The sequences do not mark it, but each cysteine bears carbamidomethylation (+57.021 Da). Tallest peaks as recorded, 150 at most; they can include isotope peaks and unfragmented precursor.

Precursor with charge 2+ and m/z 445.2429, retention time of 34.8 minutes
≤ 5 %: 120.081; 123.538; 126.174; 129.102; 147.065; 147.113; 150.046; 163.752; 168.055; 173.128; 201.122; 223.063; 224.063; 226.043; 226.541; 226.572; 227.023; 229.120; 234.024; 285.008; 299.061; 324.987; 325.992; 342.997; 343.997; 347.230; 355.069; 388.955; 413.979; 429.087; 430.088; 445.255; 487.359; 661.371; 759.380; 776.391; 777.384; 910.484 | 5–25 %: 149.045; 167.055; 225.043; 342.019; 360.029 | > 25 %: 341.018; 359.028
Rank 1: IDQWTVK
Estimated probability: 90%
Mods: none
Elemental formula: C41H64N10O12
Matched intensity: 4%
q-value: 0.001
From protein: ABC-type transport system, substrate-binding protein (SAMN02745226_01746, A0A1M7T9A5)
Protein positions: 136-142
Species: Fervidobacterium gondwanense
Neutral mass: 888.471 Da
Assignments:
y1: 147.11
y3: 347.23
y5: 661.37
y6: 776.39
b2: 229.12
y1-H2O: 129.10
y6-NH3: 759.38
a2: 201.12

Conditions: Sample species: Fervidobacterium gondwanense DSM 13020. Sample conditions: strain: DSM 13020; genome: CP126501. Digestion protease: trypsin. Acquisition instrument: Orbitrap Exploris 480.